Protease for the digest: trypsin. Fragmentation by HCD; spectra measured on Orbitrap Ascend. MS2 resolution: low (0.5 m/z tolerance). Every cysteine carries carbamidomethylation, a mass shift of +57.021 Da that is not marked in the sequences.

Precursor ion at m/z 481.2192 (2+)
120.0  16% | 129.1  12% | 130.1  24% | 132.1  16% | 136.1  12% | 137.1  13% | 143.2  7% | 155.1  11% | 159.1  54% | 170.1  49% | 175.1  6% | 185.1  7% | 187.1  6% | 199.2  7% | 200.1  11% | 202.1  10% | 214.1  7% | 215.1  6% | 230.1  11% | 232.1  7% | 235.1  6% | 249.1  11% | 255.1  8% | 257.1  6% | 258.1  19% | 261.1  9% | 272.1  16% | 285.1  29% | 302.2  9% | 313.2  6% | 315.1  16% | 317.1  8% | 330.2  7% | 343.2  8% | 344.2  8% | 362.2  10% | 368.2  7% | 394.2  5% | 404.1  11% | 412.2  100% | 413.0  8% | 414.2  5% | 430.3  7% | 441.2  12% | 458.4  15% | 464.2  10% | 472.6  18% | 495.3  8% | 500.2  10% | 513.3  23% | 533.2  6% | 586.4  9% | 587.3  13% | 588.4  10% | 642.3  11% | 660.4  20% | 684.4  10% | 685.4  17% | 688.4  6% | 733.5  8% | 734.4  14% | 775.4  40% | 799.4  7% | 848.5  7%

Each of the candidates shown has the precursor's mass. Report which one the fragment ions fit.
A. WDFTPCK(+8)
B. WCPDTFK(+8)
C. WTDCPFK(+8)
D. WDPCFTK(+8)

The answer is WDFTPCK(+8), option A.

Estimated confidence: firm
Peak identities:
- Imm-F, 120.0
- y1-H2O, 137.1
- y1, 155.1
- y4^2, 257.1
- b2, 302.2
- y2, 315.1
- y3-H2O, 394.2
- y3, 412.2
- y4-H2O, 495.3
- y4, 513.3
- b4-NH3, 533.2
- y5-H2O, 642.3
- y5, 660.4
- y6, 775.4